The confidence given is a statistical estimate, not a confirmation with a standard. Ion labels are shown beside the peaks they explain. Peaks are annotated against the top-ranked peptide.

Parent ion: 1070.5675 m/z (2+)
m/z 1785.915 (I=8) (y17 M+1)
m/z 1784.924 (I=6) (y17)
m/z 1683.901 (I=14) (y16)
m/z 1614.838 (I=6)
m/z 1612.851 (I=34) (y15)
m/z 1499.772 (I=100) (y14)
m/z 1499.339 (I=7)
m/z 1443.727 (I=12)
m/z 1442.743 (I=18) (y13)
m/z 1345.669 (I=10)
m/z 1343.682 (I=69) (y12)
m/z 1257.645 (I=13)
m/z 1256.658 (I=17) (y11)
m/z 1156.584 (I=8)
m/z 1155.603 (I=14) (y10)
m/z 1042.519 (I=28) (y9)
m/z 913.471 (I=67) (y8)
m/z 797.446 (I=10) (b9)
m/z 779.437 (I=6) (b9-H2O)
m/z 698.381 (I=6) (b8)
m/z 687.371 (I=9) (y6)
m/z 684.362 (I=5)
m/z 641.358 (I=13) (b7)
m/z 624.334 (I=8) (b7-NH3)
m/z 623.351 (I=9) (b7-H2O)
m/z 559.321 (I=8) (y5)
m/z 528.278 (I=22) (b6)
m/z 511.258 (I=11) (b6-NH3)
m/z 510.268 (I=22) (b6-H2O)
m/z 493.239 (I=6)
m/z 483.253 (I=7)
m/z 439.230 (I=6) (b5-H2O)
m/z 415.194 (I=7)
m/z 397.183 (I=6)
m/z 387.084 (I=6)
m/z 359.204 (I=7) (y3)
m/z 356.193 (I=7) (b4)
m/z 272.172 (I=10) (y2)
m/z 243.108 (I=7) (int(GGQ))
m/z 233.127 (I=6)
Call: LGGQTAIGVSTLEPEQSLSPR, secure
Monoisotopic mass: 2139.1172 Da
Backbone bonds with an ion: 14 of 20
From protein: FERM, ARHGEF and pleckstrin domain-containing protein 2 (Farp2, Q91VS8)
Location: 18-38
Protein's organism: Mus musculus
Precursor neutral mass: 2139.120 Da

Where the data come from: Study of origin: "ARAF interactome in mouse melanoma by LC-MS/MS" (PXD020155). Sampled organism(s): Mus musculus. The digesting enzyme was trypsin. Spectra from Q Exactive HF-X, fragmentation method HCD.